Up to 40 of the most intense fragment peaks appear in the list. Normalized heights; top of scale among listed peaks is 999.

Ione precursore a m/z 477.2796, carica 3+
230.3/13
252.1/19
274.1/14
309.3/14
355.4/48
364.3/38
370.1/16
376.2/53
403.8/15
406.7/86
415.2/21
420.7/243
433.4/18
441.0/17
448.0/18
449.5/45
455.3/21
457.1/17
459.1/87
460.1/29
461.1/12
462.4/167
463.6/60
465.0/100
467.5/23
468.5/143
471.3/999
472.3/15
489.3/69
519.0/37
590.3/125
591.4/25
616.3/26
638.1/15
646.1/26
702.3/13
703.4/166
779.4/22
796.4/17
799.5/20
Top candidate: [TMT6plex]-EC[Carbamidomethyl]ALHTLK[TMT6plex] (confidence 0.99)
PTMs: a TMT 6/10/11-plex tag on the N-terminus, carbamidomethylation on C2 and a TMT 6/10/11-plex tag on K8; Calculated monoisotopic mass: 1428.8165 Da; Precursor mass error: +0.4 ppm; Share of listed intensity explained: 30%; Protein's organism: Saccharomyces cerevisiae; Precursor neutral mass: 1428.817 Da
Annotated peaks: y4^2+ 364.3, y1 376.2, b5^2+ or y5^2+ 420.7, b6-H2O^2+ 462.4, y2 489.3, y3 or b3 590.3, b4 703.4

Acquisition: The sample comes from Saccharomyces cerevisiae. Low-resolution MS/MS; allow 0.5 m/z on fragment masses.